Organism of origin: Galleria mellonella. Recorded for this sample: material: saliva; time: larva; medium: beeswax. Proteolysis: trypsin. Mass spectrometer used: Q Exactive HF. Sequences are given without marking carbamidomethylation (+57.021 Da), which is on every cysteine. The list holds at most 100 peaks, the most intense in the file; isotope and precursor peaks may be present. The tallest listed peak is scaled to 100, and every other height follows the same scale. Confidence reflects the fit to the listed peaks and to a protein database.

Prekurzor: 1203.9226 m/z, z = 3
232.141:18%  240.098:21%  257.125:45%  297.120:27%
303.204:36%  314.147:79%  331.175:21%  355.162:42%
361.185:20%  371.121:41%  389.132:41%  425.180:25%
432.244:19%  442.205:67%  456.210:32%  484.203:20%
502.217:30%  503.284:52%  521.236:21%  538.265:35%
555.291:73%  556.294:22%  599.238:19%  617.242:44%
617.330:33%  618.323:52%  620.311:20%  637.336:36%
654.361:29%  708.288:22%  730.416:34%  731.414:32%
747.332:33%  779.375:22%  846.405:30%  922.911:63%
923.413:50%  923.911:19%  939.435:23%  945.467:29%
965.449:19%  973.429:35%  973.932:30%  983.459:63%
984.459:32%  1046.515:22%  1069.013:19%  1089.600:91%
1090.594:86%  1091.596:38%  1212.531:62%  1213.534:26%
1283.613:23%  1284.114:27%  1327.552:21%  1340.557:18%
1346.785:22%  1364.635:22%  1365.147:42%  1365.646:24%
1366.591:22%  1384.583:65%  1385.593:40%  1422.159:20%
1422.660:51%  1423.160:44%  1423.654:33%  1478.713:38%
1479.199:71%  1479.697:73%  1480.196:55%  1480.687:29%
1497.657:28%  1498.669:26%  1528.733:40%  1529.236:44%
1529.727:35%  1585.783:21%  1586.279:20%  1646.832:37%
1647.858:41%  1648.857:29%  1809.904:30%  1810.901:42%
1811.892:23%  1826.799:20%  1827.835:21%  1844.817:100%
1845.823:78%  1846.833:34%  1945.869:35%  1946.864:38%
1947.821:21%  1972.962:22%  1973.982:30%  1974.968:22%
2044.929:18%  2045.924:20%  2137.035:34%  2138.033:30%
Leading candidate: NAQQLVLDYSDNIYYYGEDKQPYVINAEGVK [high]
Modified residues: none
Explained intensity: 34%
Order not shown by the fragments: N1-Q3, Y9-Y14, G17-Q21, P22-V24, G29-K31
Fragment matches: 297.120: b3-17, 303.204: y3, 314.147: b3, 425.180: b4-17, 432.244: y4, 442.205: b4, 503.284: y5, 538.265: b5-17, 555.291: b5, 556.294: b5 isotope, 617.330: y6, 637.336: b6-17, 654.361: b6, 730.416: y7, 731.414: y7 isotope, 1089.600: y10, 1364.635: y23^2, 1365.147: y23^2 isotope, 1365.646: y23^2 2nd isotope, 1422.159: y24^2, 1422.660: y24^2 isotope, 1423.160: y24^2 2nd isotope, 1423.654: y24^2 3rd isotope, 1478.713: y25^2, 1646.832: y15, 1809.904: y16, 1810.901: y16 isotope, 1811.892: y16 2nd isotope, 1945.869: b16-18, 1946.864: b16-18 isotope, 1972.962: y17, 1973.982: y17 isotope